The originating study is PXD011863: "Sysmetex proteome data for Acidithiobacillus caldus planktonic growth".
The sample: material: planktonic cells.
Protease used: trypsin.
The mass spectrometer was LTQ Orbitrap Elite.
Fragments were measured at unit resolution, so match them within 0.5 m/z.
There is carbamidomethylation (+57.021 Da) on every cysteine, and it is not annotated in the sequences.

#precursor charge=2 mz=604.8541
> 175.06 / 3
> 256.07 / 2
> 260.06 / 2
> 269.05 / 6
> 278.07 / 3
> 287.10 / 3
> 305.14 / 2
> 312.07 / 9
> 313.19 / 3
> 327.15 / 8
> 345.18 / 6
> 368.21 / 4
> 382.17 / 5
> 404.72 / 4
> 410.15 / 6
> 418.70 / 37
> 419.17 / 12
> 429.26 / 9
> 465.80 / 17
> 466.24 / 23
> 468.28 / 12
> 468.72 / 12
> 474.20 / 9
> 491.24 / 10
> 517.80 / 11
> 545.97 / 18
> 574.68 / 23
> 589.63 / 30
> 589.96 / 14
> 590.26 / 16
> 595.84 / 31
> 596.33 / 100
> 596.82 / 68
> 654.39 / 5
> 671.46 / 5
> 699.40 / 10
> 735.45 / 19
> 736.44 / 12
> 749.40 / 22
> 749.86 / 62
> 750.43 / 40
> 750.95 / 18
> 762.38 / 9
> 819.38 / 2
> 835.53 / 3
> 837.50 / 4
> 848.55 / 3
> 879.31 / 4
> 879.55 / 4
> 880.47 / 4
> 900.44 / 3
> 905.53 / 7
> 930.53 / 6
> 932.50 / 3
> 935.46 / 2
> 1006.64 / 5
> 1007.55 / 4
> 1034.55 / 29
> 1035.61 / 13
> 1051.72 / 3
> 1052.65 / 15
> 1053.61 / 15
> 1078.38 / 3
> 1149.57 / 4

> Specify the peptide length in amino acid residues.
A total of 11 residues.

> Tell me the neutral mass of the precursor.
Result 1207.694 Da; calc: (m/z − 1.00728) × 2.

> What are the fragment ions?
175.06 is y1 +R | 735.45 is y7 | 368.21 is y7++ | 848.55 is y8 +I | 905.53 is y9 +G | 1052.65 is y10 +F | 474.20 is b4 | 699.40 is b7 +PGA | 418.70 is b8++ +H | 935.46 is b9 +V | 468.28 is b9++ | 1034.55 is b10 +V | 287.10 is b2-NH3 | 819.38 is b8-NH3 | 671.46 is a7 | 1006.64 is a10 | 596.33 is parent-H2O++ | 596.82 is parent-NH3++ | 736.44 is y7 13C | 1035.61 is b10 13C

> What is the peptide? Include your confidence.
{"RFGIPGAHVVR": "confident, 99%"}

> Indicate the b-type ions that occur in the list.
b4, b7, b8, b9 and b10.

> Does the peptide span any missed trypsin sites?
Yes, 1; the enzyme did not cut after R1.

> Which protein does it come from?
Pyrrolo-quinoline quinone repeat domain-containing protein (BAE27_10565, A0A1E7YL61), residues 185 to 195.